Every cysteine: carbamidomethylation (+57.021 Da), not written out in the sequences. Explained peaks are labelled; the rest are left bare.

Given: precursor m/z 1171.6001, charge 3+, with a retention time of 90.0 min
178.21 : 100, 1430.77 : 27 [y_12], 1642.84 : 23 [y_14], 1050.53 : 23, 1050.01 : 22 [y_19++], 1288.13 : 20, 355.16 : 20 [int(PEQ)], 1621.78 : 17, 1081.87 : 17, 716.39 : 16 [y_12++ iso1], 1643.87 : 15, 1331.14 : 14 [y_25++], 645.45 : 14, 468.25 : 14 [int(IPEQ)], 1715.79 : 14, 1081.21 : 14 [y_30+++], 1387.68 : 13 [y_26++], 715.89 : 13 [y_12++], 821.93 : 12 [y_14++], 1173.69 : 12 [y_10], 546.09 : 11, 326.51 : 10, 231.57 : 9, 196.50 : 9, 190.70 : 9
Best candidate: SAIPEQIISSTLSSPSSNAPDPCAKETVLSALK[GG]
Match confidence: possible, 50%
Other contenders: SAIPEQIISSTLSSPSSNAPDPCAK[GG]ETVLSALK (unlikely, 10%); something unlisted (possible, 40%)

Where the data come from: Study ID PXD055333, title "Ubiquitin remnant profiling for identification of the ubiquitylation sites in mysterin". Sample origin: Homo sapiens. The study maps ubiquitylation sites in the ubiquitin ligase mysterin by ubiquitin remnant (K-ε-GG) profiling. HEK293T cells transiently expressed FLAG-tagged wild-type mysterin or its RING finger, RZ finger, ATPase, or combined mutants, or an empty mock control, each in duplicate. Sample details: strain: HEK293T; material: cells; genotype: mysterin RZ finger mutant (H4509A) overexpression; extract: K-ε-GG ubiquitin remnant peptide enrichment. Proteolysis was carried out with trypsin. Fragmentation by HCD; spectra measured on Orbitrap Fusion Lumos.